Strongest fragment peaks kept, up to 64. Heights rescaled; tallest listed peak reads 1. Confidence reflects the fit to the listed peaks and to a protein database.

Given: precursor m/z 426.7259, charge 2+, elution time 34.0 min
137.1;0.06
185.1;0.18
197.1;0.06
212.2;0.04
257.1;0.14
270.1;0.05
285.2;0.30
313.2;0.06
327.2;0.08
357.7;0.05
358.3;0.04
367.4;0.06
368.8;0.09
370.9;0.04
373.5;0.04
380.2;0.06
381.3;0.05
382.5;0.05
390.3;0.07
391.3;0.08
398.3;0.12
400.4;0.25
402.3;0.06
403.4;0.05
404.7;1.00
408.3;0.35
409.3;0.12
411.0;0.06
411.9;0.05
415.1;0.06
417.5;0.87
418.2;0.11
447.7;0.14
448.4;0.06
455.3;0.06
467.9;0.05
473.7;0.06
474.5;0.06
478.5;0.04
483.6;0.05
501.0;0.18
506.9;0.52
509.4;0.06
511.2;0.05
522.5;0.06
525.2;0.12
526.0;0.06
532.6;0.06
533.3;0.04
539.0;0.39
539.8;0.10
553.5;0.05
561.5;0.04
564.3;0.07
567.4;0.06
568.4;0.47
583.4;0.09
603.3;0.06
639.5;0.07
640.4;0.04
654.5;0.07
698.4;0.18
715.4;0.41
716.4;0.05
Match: HFGLQDK(+8)
Estimated probability: 0.99
Chemical formula: C32[13C]6H57N9[15N]2O11
Mass error: -1.0 ppm
Intensity explained: 32%
Cleavages seen: 5 of 6
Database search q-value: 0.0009
Species: Staphylococcus aureus
Stretches of unproven order: G3-L4
Peak identities: 398.3 = y3, 568.4 = y5, 715.4 = y6, 285.2 = b2, 455.3 = b4, 583.4 = b5, 698.4 = b6, 257.1 = a2, 417.5 = precursor-H2O++, 716.4 = y6 iso1

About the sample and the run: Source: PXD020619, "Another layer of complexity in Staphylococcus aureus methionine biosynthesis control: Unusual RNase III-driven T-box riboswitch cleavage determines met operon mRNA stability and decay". Source species: Staphylococcus aureus subsp. aureus str. Newman. Digestion: trypsin. Acquired with CID fragmentation. MS2 resolution: low (0.5 m/z tolerance).